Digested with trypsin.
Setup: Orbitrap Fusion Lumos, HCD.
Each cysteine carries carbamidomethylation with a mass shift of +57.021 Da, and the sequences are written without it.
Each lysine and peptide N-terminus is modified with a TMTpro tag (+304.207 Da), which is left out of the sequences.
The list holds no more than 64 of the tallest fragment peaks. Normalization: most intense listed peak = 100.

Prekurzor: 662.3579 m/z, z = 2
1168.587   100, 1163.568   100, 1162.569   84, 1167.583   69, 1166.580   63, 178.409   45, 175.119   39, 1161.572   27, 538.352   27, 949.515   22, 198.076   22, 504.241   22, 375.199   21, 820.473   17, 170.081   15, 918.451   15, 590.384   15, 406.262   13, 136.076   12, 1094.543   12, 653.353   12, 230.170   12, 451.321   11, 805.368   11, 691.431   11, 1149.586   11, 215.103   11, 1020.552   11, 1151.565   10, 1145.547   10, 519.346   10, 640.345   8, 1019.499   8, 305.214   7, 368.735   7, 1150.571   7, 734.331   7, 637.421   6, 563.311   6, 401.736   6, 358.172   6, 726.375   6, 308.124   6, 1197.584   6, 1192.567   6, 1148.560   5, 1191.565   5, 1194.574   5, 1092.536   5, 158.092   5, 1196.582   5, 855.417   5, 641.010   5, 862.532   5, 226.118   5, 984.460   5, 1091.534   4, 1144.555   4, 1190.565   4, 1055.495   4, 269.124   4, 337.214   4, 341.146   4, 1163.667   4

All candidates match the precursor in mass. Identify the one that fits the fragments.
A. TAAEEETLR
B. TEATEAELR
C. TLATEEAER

The answer is C. Count the b and y ions that match: 4 for A, 4 for B and 14 for C.

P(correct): 0.99
Matched peaks:
158.09,y1-NH3
175.12,y1
305.21,cleaved tag
358.17,y3-NH3
375.20,y3
406.26,b1
504.24,y4
519.35,b2
590.38,b3
653.35,precursor-H2O++
691.43,b4
734.33,y6
805.37,y7
820.47,b5
918.45,y8
949.52,b6
1020.55,b7
1149.59,b8